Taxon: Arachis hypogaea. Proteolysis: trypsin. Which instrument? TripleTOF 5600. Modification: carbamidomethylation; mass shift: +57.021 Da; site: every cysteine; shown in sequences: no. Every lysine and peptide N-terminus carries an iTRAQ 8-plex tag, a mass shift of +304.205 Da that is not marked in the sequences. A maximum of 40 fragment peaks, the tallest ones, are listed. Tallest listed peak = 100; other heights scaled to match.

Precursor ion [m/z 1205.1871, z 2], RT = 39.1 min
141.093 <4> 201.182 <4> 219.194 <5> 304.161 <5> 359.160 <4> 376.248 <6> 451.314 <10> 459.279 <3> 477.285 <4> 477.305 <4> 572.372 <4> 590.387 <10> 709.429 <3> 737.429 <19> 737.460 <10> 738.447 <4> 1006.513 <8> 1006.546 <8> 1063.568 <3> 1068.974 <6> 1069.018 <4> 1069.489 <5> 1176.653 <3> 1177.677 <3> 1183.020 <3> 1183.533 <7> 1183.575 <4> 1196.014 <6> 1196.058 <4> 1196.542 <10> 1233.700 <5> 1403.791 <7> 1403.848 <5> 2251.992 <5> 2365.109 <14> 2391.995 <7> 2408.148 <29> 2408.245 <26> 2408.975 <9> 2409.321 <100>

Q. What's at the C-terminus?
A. That is lysine (K).

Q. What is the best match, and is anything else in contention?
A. ATLFPGDGIGPEIAESVK - secure, 99%

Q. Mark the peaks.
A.
  451.31 y1
  1403.79 y11
  376.25 b1
  477.31 b2
  590.39 b3
  737.46 b4
  1006.55 b7
  1063.57 b8
  1176.65 b9
  1233.70 b10
  459.28 b2-H2O
  572.37 b3-H2O

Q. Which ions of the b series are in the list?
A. b1, b2, b3, b4, b7, b8, b9 and b10.

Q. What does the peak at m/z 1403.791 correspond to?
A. That peak, m/z 1403.791, is y11: the last 11 residues (GIGPEIAESVK), charge 1+.

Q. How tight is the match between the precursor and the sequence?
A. Calculated m/z: 1205.1779; error: +7.6 ppm.

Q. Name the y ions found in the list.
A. y1 and y11.